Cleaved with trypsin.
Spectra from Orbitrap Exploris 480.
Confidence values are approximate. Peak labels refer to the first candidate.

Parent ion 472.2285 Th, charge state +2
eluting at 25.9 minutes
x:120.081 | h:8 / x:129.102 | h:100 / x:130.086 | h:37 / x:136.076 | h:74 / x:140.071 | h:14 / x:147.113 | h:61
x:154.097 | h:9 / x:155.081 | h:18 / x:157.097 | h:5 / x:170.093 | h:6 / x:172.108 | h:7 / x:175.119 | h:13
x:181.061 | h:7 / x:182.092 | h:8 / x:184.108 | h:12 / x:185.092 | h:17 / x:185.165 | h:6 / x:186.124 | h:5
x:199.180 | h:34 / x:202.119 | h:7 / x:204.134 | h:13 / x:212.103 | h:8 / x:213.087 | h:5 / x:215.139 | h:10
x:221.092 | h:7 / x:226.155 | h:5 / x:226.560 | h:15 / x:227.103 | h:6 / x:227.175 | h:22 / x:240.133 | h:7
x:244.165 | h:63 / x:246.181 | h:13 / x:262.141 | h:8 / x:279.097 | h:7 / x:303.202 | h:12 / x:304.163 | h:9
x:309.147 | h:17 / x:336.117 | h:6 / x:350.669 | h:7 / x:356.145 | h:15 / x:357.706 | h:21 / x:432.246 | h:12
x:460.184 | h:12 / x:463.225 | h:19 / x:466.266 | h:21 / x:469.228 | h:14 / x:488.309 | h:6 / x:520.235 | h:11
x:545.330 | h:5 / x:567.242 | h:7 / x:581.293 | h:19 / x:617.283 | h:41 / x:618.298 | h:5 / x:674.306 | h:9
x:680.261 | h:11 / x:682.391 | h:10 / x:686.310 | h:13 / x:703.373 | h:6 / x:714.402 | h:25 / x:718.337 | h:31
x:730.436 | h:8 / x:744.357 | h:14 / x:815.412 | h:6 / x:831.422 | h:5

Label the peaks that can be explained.
y1-H2O: 129.102
imm. Y: 136.076
y1: 147.113
y1-NH3: 130.086
y4: 466.266
y5: 581.293
precursor-H2O 2+: 463.225
y6: 744.357
y2: 246.181
b4-H2O: 460.184
y3: 303.202
b6-H2O: 680.261
b2-H2O: 182.092
a2: 172.108
int. DYG: 336.117

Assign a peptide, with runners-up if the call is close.
QAYDYGVK
P(correct): 99%
Other contenders: none in contention

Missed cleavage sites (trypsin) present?
No site was missed.

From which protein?
Phosphoribosylglycinamide formyltransferase (purN, H9UES1), residues 124 to 131.

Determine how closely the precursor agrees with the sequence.
Taking 472.2296 as the calculated m/z, the error equals -2.4 ppm.

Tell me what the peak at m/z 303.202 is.
Peak at m/z 303.202, assigned y3: the last 3 residues (GVK), charge 1+.